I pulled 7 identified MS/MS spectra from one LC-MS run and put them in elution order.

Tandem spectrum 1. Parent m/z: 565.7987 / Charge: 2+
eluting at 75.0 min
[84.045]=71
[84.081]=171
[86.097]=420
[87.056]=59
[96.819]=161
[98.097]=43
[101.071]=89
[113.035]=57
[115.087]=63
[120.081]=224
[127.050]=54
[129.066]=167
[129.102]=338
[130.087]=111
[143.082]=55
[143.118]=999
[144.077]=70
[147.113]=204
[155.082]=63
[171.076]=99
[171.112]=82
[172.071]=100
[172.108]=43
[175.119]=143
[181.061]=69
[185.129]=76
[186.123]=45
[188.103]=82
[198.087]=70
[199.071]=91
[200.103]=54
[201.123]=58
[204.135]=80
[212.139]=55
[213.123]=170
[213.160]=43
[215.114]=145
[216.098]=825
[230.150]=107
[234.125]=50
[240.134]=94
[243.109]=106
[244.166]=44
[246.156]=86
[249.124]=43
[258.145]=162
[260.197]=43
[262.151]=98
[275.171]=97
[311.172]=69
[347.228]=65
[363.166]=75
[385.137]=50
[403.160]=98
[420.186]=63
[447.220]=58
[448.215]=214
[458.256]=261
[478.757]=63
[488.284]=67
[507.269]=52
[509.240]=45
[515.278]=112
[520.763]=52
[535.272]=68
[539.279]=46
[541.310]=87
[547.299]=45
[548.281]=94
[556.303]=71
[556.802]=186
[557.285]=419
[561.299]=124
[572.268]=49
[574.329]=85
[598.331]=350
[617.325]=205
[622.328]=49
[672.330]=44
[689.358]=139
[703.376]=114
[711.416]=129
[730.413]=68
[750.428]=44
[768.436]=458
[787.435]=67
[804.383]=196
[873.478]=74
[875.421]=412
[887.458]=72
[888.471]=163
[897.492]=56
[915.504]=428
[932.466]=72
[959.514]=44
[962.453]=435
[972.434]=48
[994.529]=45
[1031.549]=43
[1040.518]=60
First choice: TNFGIGH(cam)SIK
Estimated confidence: strong
Cleavages seen: 9 of 9
Ions assigned: 147.11: y1 +K, 260.20: y2 +I, 347.23: y3 +S, 541.31: y4 +H(cam), 598.33: y5 +G, 711.42: y6 +I, 768.44: y7 +G, 915.50: y8 +F, 458.26: y8++, 515.28: y9++ +N, 216.10: b2 +TN, 363.17: b3 +F, 420.19: b4 +G, 129.10: y1-H2O, 130.09: y1-NH3, 750.43: y7-H2O, 897.49: y8-H2O, 198.09: b2-H2O, 199.07: b2-NH3, 403.16: b4-NH3, 188.10: a2, 557.29: precursor-NH3++, 84.08: imm(K-NH3), 86.10: imm(L/I), 87.06: imm(N), 120.08: imm(F)

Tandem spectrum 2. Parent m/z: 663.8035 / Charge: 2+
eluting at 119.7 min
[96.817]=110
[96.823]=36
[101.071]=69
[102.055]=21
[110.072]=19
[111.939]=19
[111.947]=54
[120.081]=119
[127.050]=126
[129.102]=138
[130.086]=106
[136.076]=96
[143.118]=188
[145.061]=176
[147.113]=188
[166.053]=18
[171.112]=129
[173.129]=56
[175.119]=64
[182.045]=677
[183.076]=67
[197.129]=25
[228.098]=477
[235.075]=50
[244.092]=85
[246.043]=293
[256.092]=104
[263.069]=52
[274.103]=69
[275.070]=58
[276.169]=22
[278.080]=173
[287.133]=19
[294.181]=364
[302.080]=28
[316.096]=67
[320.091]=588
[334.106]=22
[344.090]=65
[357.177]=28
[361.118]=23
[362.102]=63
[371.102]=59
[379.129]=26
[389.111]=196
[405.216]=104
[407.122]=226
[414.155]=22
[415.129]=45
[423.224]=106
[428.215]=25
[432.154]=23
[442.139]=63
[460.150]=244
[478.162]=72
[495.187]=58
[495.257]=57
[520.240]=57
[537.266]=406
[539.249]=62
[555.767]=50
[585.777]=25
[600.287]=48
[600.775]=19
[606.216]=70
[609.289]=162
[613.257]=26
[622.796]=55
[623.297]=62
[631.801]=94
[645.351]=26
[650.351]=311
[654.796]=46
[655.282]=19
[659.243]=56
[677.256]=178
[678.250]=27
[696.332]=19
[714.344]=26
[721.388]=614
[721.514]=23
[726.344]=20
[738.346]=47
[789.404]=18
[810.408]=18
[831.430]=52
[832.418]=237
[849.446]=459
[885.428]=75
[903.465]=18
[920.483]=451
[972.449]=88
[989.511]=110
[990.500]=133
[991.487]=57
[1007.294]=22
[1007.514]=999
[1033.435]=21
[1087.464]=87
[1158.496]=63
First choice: (cam)-DM(ox)SAQALNEFK
Estimated confidence: strong
Cleavages seen: 9 of 10
Ions assigned: 147.11: y1 +K, 294.18: y2 +F, 423.22: y3 +E, 537.27: y4 +N, 650.35: y5 +L, 721.39: y6 +A, 849.45: y7 +Q, 920.48: y8 +A, 1007.51: y9 +S, 320.09: b2 +(cam)-DM(ox), 407.12: b3 +S, 478.16: b4 +A, 606.22: b5 +Q, 677.26: b6 +A, 129.10: y1-H2O, 130.09: y1-NH3, 276.17: y2-H2O, 405.22: y3-H2O, 520.24: y4-NH3, 831.43: y7-H2O, 832.42: y7-NH3, 903.47: y8-NH3, 989.51: y9-H2O, 495.26: y9-H2O++, 256.09: b2-CH4SO, 302.08: b2-H2O, 389.11: b3-H2O, 460.15: b4-H2O, 613.26: b6-CH4SO, 659.24: b6-H2O, 726.34: b7-CH4SO, 145.06: a1, 379.13: a3, 631.80: precursor-CH4SO++, 654.80: precursor-H2O++, 235.08: internal M(ox)S, 244.09: internal NE, 287.13: internal SAQ, 357.18: internal LNE, 428.22: internal ALNE, 101.07: imm(Q), 102.06: imm(E), 120.08: imm(F)

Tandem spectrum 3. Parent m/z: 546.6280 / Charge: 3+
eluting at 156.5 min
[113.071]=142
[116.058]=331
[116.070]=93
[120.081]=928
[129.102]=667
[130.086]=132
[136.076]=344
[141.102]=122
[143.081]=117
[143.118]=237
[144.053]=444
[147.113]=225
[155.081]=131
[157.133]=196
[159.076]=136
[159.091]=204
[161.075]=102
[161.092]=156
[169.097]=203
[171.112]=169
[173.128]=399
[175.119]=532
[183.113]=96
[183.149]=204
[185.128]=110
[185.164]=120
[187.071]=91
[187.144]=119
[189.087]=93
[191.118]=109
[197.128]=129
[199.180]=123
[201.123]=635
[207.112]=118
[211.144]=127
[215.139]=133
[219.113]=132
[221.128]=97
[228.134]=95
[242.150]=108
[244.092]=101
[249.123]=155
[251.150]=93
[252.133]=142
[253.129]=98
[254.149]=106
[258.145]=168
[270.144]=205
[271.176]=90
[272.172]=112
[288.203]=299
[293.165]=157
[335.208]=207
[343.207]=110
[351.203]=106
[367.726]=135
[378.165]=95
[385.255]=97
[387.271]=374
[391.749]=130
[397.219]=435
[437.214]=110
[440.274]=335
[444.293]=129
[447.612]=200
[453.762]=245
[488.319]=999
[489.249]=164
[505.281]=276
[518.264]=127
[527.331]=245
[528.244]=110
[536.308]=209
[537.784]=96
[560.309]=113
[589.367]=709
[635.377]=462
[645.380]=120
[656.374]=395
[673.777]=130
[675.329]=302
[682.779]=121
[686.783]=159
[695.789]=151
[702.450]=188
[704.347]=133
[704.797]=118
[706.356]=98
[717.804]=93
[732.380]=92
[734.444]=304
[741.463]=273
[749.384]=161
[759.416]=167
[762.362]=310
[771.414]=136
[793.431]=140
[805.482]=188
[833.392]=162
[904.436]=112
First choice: PPDLIVVAASN(deam)GENLK
Estimated confidence: strong
Cleavages seen: 7 of 15
Ions assigned: 147.11: y1 +K, 675.33: y6, 762.36: y7 +S, 833.39: y8 +A, 904.44: y9 +A, 536.31: b5, 635.38: b6 +V, 734.44: b7 +V, 805.48: b8 +A, 129.10: y1-H2O, 130.09: y1-NH3

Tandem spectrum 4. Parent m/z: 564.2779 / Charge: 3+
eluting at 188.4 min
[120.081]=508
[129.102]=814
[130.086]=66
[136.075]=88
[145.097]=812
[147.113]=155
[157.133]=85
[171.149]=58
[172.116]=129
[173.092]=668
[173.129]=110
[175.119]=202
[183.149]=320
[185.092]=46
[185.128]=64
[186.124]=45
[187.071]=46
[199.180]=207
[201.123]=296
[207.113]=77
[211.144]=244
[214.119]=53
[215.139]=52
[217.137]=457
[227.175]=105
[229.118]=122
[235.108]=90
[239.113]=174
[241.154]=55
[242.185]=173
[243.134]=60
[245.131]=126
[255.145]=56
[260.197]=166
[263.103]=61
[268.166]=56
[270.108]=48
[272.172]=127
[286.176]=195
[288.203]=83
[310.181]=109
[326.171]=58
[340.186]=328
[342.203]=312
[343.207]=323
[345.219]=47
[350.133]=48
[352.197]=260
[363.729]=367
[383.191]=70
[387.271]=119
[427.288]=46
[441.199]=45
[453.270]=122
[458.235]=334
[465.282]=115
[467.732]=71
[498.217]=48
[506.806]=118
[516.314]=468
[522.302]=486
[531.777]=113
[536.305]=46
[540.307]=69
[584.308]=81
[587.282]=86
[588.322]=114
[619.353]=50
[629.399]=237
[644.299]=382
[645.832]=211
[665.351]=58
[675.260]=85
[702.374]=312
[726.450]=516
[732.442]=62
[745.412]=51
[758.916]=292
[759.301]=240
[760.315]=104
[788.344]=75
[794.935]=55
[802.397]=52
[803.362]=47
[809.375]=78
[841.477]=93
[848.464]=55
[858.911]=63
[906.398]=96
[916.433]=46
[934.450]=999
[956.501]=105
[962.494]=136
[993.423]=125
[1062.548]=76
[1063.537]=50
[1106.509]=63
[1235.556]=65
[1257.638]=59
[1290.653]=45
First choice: MIPLELSFDGEDAPR at M+1
Estimated confidence: very strong
Cleavages seen: 11 of 14
Ions assigned: 175.12: y1 +R, 272.17: y2 +P, 343.21: y3 +A, 458.24: y4 +D, 587.28: y5 +E, 644.30: y6 +G, 906.40: y8 +FD, 993.42: y9 +S, 1106.51: y10 +L, 1235.56: y11 +E, 245.13: b2 +MI, 584.31: b5 +PLE, 255.15: y2-NH3, 217.14: a2, 120.08: imm(F)

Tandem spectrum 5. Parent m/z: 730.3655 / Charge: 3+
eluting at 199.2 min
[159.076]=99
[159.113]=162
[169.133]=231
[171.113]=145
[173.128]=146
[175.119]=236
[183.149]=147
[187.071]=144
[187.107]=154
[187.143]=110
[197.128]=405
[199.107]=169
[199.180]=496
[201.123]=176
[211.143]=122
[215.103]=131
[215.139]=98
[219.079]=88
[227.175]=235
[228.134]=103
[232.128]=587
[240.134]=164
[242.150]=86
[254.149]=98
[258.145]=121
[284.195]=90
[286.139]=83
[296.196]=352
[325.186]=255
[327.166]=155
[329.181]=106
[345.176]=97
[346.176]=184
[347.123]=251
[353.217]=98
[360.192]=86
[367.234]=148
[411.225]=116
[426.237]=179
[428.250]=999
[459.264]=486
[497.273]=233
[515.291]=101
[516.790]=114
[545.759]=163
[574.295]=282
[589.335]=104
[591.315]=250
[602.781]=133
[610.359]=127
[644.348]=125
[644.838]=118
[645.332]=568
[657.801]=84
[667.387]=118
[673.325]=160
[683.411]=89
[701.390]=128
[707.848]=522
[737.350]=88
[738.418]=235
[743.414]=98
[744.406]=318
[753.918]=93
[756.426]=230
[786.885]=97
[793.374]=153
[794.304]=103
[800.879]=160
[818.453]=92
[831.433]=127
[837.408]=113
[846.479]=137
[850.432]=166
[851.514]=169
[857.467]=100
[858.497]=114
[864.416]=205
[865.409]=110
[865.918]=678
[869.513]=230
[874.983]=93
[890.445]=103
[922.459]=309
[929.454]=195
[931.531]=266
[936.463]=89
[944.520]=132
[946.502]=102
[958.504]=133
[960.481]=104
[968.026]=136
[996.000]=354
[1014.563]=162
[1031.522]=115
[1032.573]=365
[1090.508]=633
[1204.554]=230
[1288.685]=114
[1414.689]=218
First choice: TPFLGTVTENYSLVADGGIGR, carrying a sodium ion in place of a proton (+21.982 Da) at an undetermined site
Estimated confidence: strong
Ions assigned: 175.12: y1 +R, 574.30: y6, 645.33: y7 +A, 744.41: y8 +V, 944.52: y10 +SL, 737.35: y14++, 786.89: y15++ +V, 837.41: y16++ +T, 865.92: y17++ +G, 922.46: y18++ +L, 996.00: y19++ +F, 199.11: b2 +TP, 346.18: b3 +F, 459.26: b4 +L, 171.11: a2, 228.13: internal GGI, 240.13: internal GTV-H2O, 258.15: internal GTV, 284.20: internal LVA, 286.14: internal VAD

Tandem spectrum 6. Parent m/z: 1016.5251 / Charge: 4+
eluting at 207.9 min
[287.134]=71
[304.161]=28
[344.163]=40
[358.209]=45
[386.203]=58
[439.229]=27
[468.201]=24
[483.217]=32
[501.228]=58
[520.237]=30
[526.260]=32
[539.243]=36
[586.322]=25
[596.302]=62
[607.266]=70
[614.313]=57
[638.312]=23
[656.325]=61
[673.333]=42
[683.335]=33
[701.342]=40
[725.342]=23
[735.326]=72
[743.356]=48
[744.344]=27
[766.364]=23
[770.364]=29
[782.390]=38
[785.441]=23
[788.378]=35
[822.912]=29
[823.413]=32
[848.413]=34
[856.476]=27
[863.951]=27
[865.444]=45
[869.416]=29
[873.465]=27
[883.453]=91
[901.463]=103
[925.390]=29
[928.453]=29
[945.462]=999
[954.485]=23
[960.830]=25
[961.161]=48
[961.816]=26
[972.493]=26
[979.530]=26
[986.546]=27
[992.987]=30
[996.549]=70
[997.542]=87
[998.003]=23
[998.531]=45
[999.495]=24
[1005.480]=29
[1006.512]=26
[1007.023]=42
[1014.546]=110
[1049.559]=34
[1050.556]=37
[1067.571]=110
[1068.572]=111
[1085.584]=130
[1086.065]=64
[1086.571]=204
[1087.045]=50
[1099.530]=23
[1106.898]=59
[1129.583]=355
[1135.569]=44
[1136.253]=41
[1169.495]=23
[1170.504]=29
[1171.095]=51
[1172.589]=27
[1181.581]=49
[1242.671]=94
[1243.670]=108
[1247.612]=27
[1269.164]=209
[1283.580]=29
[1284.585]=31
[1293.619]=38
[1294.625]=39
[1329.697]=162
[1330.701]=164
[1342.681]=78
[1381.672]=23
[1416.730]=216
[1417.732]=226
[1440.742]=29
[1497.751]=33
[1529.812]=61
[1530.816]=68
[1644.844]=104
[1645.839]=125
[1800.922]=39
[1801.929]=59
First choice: EQLDAVSPGLGNPVM(ox)PVAVSVEEPEDEREELLVTLQR at M+2
Estimated confidence: strong
Cleavages seen: 11 of 36
Ions assigned: 863.95: y14++, 992.99: y16++ +EE, 1086.07: y18++ +SV, 1135.57: y19++ +V, 1171.10: y20++ +A, 1269.16: y22++ +PV, 1342.68: y23++ +M(ox), 1440.74: y25++ +PV, 960.83: y25+++, 1497.75: y26++ +N, 1106.90: y30+++, 656.33: b6, 743.36: b7 +S, 1181.58: b12, 468.20: b4-H2O, 539.24: b5-H2O, 638.31: b6-H2O, 725.34: b7-H2O, 961.16: y25+++ 13C, 1086.57: y18++ 13C

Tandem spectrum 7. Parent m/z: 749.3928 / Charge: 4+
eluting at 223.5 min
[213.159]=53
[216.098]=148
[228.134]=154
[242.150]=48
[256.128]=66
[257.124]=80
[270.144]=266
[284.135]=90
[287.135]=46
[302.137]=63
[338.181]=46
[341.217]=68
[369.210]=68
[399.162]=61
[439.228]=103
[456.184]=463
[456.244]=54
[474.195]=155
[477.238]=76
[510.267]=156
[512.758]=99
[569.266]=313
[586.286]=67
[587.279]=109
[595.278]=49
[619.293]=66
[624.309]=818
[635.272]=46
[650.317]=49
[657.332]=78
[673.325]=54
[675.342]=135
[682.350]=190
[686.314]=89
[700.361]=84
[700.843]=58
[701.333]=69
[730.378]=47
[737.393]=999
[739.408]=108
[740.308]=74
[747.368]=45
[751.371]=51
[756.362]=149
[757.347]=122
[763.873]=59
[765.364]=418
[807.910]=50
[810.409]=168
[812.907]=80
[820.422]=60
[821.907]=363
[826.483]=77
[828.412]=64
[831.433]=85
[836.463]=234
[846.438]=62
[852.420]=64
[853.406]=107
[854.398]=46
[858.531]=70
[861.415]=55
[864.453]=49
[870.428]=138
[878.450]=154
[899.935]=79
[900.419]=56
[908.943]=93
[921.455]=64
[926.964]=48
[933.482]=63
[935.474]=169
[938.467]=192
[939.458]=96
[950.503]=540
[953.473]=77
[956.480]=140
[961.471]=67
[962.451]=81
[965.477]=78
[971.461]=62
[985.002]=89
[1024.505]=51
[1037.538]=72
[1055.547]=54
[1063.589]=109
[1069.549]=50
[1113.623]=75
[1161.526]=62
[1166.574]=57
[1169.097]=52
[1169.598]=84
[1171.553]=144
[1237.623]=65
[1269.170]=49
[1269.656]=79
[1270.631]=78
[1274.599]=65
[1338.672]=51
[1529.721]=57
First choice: SSLPASLSLTRPC(cam)SETELLNVINATYR at M+2
Estimated confidence: strong
Cleavages seen: 12 of 26
Ions assigned: 338.18: y2 +YR, 439.23: y3 +T, 510.27: y4 +A, 624.31: y5 +N, 737.39: y6 +I, 836.46: y7 +V, 950.50: y8 +N, 1063.59: y9 +L, 1169.10: y20++, 846.44: y22+++ +SL, 456.24: b5, 1113.62: b11, 908.94: b17++, 965.48: b18++ +L, 933.48: y8-NH3, 270.14: b3-H2O, 899.94: b17-H2O++, 900.42: b17-NH3++, 956.48: b18-H2O++, 256.13: internal PAS, 287.14: internal NAT, 341.22: internal LLN, 369.21: internal SLPA, 1169.60: y20++ 13C

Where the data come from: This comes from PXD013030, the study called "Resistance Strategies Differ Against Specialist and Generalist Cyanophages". The sample: organism: Synechococcus; treatment: uninfected. Digest: trypsin. Fragmentation was carried out by HCD, with Q Exactive as the instrument.